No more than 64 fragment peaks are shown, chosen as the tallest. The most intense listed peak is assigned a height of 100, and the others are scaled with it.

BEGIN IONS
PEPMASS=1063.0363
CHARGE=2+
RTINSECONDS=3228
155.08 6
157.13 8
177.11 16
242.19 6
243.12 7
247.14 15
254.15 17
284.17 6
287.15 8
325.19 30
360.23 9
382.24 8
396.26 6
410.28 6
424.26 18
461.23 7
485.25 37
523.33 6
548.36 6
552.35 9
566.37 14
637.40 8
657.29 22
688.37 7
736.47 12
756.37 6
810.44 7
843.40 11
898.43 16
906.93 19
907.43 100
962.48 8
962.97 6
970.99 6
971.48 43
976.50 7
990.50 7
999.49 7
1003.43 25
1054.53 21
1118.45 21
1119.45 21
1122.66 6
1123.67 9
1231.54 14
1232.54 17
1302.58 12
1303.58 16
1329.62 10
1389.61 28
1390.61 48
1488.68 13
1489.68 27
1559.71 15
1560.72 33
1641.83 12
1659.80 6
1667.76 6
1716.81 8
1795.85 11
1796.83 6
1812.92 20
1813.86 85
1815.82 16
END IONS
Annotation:
y4 461.23
y6 688.37
b2 247.14
b3 360.23
precursor-NH3 2+ 1054.53
Best candidate: VFLATGNGTAAM[+15.9949]TSVNLGEQK
Probability correct: 50%
Other candidates: something else, probability 50%

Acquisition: The sample was obtained from Cricetulus griseus. Sample conditions: strain: CHO cells; material: cells; extract: cell surface capture N-glycopeptides (biotin hydrazide, streptavidin, PNGaseF release). The sample was digested using trypsin. The mass spectrometer was Q Exactive HF-X.